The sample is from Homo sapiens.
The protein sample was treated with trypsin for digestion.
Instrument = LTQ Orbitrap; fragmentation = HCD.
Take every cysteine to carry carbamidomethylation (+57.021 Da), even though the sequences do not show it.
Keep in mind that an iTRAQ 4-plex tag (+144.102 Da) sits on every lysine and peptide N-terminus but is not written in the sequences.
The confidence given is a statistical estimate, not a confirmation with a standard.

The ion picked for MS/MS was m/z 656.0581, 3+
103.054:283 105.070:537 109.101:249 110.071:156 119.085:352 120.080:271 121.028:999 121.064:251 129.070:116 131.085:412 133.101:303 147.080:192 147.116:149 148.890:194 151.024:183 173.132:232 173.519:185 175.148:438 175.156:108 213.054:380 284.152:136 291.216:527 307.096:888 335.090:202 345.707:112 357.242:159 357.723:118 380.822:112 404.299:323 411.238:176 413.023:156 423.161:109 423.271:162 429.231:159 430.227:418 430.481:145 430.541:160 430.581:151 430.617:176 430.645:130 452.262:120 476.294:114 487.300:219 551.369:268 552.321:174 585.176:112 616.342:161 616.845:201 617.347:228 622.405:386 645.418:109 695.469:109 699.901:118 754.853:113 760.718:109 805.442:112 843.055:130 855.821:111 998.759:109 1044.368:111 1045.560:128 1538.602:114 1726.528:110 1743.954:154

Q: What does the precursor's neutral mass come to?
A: Neutral mass: 1965.152 Da; formula: (m/z − 1.00728) × 3.

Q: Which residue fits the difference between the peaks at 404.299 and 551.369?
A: The residue matching the gap of 147.070 is phenylalanine (F), residue mass 147.068.

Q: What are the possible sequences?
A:
1) KVESLQEEIAFLK (confidence 99%)

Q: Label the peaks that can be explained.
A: 291.216 (y1); 404.299 (y2); 551.369 (y3); 622.405 (y4); 645.418 (b3); 423.271 (b5^2+); 487.300 (b6^2+); 616.342 (b8^2+); 357.723 (b4-H2O^2+); 120.080 (immonium F); 616.845 (b8^2+ M+1); 617.347 (b8^2+ M+2)

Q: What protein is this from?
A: Vimentin (VIM, P08670), residues 223 to 235.

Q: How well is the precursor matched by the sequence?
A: Referenced to the computed m/z of 656.0577, the error is +0.6 ppm.

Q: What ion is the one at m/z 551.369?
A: At m/z 551.369 the ion is y3, which denotes the last 3 residues (FLK), charge 1+.

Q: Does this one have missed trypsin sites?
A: The missed-cleavage count is 1, with no cut after K1.